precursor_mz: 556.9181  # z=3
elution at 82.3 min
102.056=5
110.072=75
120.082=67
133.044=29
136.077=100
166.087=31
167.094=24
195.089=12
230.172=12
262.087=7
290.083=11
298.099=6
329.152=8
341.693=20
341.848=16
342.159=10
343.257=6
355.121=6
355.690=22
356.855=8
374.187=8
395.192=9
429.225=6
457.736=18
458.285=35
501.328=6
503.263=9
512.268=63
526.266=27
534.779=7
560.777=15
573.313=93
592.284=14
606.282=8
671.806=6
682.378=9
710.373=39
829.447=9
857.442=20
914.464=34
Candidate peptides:
#1 [TMT6plex]-IDDHFGHC[Carbamidomethyl]EYF (prob. 99%)
Modified residues: a TMT 6/10/11-plex tag on the N-terminus and carbamidomethylation on C8
Error: +5.0 ppm
Explained intensity: 80%
Bonds covered: 10 of 10
Species: Desulfitobacterium hafniense
Peak identities: imm(E) (102.056), imm(H) (110.072), imm(F) (120.082), imm(C(cam)) (133.044), imm(Y) (136.077), y1 (166.087), int GH-28 (167.094), int GH (195.089), tag ion (230.172), int C[Carbamidomethyl]E-28 (262.087), int C[Carbamidomethyl]E (290.083), int HC[Carbamidomethyl] (298.099), y2 (329.152), int HFG (342.159), b1 (343.257), int GHC[Carbamidomethyl] (355.121), b4^2+ (355.690), b5^2+ (429.225), b6^2+ (457.736), b2 (458.285), b7^2+ (526.266), b3 (573.313), b8^2+ (606.282), a4 (682.378), b4 (710.373), a5 (829.447), b5 (857.442), b6 (914.464)

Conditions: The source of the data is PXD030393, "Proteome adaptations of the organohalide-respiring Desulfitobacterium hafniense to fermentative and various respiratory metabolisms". The specimen is from Desulfitobacterium hafniense DCB-2. Experimental condition: strain: DCB-2; material: cells; extract: OFF-Gel peptide fraction; fraction: 02. Digest: trypsin. Spectra were acquired by HCD fragmentation; the instrument was Orbitrap Fusion Lumos.